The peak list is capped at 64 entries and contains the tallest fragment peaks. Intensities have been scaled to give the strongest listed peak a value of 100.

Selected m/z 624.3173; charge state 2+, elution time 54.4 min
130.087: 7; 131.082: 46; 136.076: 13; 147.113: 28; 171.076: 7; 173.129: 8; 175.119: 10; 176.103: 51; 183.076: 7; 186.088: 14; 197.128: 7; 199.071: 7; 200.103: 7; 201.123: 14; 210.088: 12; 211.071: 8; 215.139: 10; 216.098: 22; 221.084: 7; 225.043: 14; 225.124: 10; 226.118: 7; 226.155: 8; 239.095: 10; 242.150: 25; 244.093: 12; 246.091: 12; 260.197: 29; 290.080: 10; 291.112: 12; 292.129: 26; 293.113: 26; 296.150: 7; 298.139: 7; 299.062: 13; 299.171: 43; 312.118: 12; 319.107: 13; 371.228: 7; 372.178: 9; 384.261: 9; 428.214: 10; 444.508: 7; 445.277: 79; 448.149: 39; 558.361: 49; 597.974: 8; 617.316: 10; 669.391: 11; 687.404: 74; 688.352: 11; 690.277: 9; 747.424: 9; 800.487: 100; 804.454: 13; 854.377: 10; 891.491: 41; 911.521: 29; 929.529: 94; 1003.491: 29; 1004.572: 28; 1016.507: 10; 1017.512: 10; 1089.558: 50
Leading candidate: [+57.0215]-TC[+57.0215]EIEIGQLK (high)
PTMs: carbamidomethylation on the N-terminus and carbamidomethylation on C2; Formula: C52H90N14O19S; Calculated mass: 1246.6227 Da; Mass error: -2.2 ppm; Order taken from the database: G7-Q8
Fragment matches: y(1) at 147.113, y(2) at 260.197, y(4) at 445.277, y(5) at 558.361, y(6) at 687.404, y(7) at 800.487, y(8) at 929.529, y(9) at 1089.558, b(2) at 319.107, b(3) at 448.149, b(5) at 690.277, y(1)-NH3 at 130.087, y(3)-NH3 at 371.228, y(6)-H2O at 669.391, y(8)-H2O at 911.521, a(1) at 131.082, a(2) at 291.112, int. GQ at 186.088, int. QL at 242.150, int. C[+57.0215]E at 290.080, int. IGQ at 299.171, int. EIE at 372.178, int. EIGQ at 428.214

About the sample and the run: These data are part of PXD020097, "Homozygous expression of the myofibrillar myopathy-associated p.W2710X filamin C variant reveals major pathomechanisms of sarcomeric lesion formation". Organism: Mus musculus. Laser microdissection of type I and II soleus fiber sarcoplasm; formic acid lysis, reduction/alkylation, tryptic digestion; ~200 ng peptides on UltiMate 3000 nano LC coupled to Q Exactive, label-free DDA; Mascot search, spectral counting. Sample conditions: material: soleus muscle fiber sarcoplasm, laser-microdissected; extract: tryptic digest. Proteolytic enzyme: trypsin. The measurements were made on Q Exactive.